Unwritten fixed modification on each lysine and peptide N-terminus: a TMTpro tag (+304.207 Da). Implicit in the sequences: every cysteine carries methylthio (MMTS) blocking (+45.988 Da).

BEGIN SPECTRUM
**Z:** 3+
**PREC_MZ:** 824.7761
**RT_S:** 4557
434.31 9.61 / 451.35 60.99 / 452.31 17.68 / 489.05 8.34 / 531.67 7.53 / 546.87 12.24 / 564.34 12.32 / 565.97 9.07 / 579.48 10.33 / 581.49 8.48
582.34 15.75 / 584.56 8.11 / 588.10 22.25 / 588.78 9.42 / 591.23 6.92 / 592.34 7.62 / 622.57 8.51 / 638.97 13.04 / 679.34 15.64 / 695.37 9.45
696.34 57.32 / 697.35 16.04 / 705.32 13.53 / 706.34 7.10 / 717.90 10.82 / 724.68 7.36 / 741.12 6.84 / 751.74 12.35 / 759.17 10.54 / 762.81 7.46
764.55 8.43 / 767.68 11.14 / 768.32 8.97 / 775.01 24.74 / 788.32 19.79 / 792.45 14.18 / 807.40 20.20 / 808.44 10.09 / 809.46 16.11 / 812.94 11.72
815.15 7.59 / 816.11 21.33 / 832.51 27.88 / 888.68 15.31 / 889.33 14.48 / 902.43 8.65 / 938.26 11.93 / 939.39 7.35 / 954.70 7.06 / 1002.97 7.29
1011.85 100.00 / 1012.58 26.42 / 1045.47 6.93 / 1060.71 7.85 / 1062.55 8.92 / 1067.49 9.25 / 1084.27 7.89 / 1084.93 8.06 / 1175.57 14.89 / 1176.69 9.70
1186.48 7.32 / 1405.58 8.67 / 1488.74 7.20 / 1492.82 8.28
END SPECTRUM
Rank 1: SSLLDQNLTEEEINMK (99%)
Formula: C93[13C]14H180N22[15N]4O37S; Monoisotopic mass: 2471.3075 Da; Error: -0.4 ppm; Bonds covered: 12 of 15; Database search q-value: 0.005; From protein: Dystonin (DST, Q03001); Protein's organism: Homo sapiens; Observed mass: 2471.306 Da; Stretches of unproven order: S1-L3, D5-Q6
What each peak is:
mz,ion
451.35,y1
452.31,y1 iso1
564.34,a3 or y2-H2O
579.48,b8-H2O^2
582.34,y2
588.78,b8^2
592.34,b3
638.97,b9^2
679.34,y3-NH3
696.34,y3
697.35,y3 iso1
705.32,b4
762.81,y10^2
768.32,b11^2
792.45,y4-NH3 or a5
809.46,y4
832.51,b12^2
1011.85,b15^2
1045.47,b7-NH3
1062.55,b7
1067.49,y6
1175.57,b8
1176.69,b8 iso1
1405.58,b10

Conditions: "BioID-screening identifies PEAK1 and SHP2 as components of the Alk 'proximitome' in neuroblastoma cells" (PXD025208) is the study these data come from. Material from Homo sapiens was analysed. The study used BioID proximity labelling to identify proteins near the receptor tyrosine kinase ALK in neuroblastoma cells. Cells expressing inducible ALK-BirA* fusions were stimulated with ALKAL ligands with or without the ALK inhibitor lorlatinib. Biotinylated proteins were pulled down and quantified by TMT multiplexing. Recorded for this sample: strain: neuroblastoma cell line expressing inducible ALK-BirA*; material: cells; extract: streptavidin pull-down of biotinylated proteins. Digestion: trypsin. Acquisition: CID on Orbitrap Fusion Lumos. Fragments were measured at unit resolution, so match them within 0.5 m/z.